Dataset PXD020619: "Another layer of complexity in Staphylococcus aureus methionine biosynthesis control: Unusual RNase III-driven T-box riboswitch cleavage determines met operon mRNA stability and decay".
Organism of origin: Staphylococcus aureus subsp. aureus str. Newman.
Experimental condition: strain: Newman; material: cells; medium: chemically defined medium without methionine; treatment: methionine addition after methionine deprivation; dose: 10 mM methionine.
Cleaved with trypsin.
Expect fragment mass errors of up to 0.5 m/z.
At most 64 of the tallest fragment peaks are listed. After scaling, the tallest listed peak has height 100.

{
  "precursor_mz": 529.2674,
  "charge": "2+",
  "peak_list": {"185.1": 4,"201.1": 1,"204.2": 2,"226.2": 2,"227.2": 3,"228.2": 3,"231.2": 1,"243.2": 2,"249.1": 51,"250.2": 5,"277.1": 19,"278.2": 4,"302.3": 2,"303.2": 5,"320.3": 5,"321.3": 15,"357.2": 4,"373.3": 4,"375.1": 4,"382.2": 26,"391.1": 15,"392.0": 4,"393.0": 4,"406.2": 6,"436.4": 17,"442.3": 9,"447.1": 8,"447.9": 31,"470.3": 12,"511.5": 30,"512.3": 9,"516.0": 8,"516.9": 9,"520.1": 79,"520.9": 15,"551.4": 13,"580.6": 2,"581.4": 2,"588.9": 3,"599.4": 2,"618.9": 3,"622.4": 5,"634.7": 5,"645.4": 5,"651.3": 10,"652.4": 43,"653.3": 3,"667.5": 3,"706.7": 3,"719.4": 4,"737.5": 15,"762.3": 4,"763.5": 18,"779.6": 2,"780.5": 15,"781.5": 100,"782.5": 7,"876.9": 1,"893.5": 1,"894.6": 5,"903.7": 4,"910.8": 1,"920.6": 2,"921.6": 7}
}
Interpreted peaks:
m/z 781.5: y6
m/z 520.1: parent-H2O(2+)
m/z 249.1: a2
m/z 652.4: y5
m/z 447.9: y7(2+)
m/z 382.2: y6-H2O(2+)
m/z 277.1: b2
m/z 763.5: y6-H2O
m/z 436.4: y3
m/z 321.3: y2
m/z 737.5: b6
m/z 551.4: y4
m/z 782.5: y6 isotope
m/z 406.2: b3
m/z 303.2: y2-H2O
m/z 894.6: y7
m/z 622.4: b5
m/z 719.4: b6-H2O
m/z 653.3: y5 isotope
Possible peptides:
* YLETDDR(+10.01)K(+8.01) (prob. 99%)
Modified residues: a heavy SILAC label on R7 and a heavy SILAC label on K8
Explained intensity: 66%
Bonds covered: 6 of 7
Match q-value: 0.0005
From protein: Oligopeptidase F (NWMN_0870, A0A0H3KBV6)
Protein positions: 207-214
Taxon: Staphylococcus aureus
Order not fixed by the main ion series: R7-K8